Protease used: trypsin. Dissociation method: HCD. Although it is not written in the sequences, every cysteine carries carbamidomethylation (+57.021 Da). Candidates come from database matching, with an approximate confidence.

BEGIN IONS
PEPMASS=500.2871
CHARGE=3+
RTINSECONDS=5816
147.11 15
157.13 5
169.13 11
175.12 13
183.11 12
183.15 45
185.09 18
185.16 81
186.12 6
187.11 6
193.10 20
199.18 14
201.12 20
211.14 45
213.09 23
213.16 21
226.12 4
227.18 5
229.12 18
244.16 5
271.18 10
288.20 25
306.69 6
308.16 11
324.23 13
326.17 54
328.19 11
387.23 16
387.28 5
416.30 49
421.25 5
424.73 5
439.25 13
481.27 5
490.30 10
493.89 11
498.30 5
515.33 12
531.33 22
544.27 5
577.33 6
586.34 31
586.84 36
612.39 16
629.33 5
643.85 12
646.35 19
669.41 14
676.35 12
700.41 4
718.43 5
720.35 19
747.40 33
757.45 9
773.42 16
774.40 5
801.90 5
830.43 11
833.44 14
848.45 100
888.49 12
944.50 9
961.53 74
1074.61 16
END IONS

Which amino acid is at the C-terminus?
K, lysine.

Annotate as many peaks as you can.
mz,ion
147.11,y1+
416.30,y3+
531.33,y4+
646.35,y5+
747.40,y6+
848.45,y7+
424.73,y7++
961.53,y8+
481.27,y8++
1074.61,y9+
586.34,y10++
643.85,y11++
213.16,b2+
328.19,b3+
629.33,y5-NH3+
830.43,y7-H2O+
944.50,y8-NH3+
577.33,y10-H2O++
185.16,a2+
183.15,internal PL-CO
185.09,internal DP-CO
199.18,internal LL-CO
201.12,internal LD-CO
211.14,internal PL
213.09,internal DP
227.18,internal LL
229.12,internal LD
324.23,internal PLL
326.17,internal LDP
439.25,internal LDPL
586.84,y10++ iso1

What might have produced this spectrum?
VLDPLLTTDDLRK - secure

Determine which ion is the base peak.
The annotation at m/z 848.45 is y7+, which stands for the last 7 residues (TTDDLRK), charge 1+.

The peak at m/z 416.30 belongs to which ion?
The m/z 416.30 peak is y3+, meaning the last 3 residues (LRK), charge 1+.

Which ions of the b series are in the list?
b2 and b3.